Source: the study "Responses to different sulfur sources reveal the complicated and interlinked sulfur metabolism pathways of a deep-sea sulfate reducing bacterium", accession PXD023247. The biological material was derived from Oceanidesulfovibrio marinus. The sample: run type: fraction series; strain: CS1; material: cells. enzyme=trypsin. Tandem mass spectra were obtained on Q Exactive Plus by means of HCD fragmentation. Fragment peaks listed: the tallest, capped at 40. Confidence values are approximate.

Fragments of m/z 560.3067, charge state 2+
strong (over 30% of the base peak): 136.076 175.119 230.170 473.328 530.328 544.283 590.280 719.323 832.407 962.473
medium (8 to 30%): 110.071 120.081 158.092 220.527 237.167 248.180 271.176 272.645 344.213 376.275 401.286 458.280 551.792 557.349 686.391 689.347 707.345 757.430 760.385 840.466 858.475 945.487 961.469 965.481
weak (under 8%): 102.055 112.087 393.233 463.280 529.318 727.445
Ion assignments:
immonium E	102.055
immonium R-NH3	112.087
y1-NH3	158.092
y1	175.119
whole tag	230.170
y2-NH3	271.176
b1	344.213
y3	401.286
y4	530.328
p-NH3(2+)	551.792
b3	590.280
b4	719.323
b5	832.407
b6	945.487
Sequence: (tmt)-NMDELLR, 0.99
Theoretical neutral mass: 1118.5957 Da; Error: +2.8 ppm; Intensity explained: 46%; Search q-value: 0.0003; Precursor neutral mass: 1118.599 Da